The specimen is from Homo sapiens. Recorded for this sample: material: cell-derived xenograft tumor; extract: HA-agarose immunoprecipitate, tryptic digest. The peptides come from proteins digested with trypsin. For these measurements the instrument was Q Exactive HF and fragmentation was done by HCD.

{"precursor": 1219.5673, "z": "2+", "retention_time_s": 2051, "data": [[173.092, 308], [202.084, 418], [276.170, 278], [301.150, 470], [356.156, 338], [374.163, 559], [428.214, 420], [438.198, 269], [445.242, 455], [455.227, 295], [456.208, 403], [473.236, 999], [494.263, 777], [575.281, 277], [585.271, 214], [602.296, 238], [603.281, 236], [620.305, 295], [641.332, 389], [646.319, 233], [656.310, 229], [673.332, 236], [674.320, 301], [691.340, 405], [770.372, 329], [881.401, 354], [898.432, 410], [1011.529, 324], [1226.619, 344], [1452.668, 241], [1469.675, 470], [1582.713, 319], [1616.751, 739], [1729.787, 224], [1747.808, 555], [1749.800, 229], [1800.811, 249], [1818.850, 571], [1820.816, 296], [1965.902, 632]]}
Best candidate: ATSNVFAMFDQSQIQEFKEAF (prob. 99%)
Mods: none
Chemical formula: C110H160N26O35S
Calculated mass: 2437.1260 Da
Matched intensity: 84%
Cleavages seen: 13 of 20
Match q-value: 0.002
Observed mass: 2437.120 Da
Peptide ends: one end was not made by the enzyme
Order not fixed by the main ion series: A1-T2, S3-N4, D10-Q11, S12-Q13, K18-F21
Peak assignments: 173.092: b2 | 202.084: int. SN | 276.170: int. FK | 301.150: int. SNV | 356.156: b4-H2O | 374.163: b4 | 445.242: a5 | 455.227: b5-H2O | 456.208: b5-NH3 | 473.236: b5 | 494.263: y4 | 602.296: b6-H2O | 603.281: b6-NH3 | 620.305: b6 | 641.332: y5 | 673.332: b7-H2O | 674.320: b7-NH3 | 691.340: b7 | 770.372: y6 | 881.401: y7-NH3 | 898.432: y7 | 1011.529: y8 | 1226.619: y10 | 1452.668: y12-NH3 | 1469.675: y12 | 1616.751: y13 | 1729.787: y14-H2O | 1747.808: y14 | 1800.811: y15-H2O | 1818.850: y15 | 1965.902: y16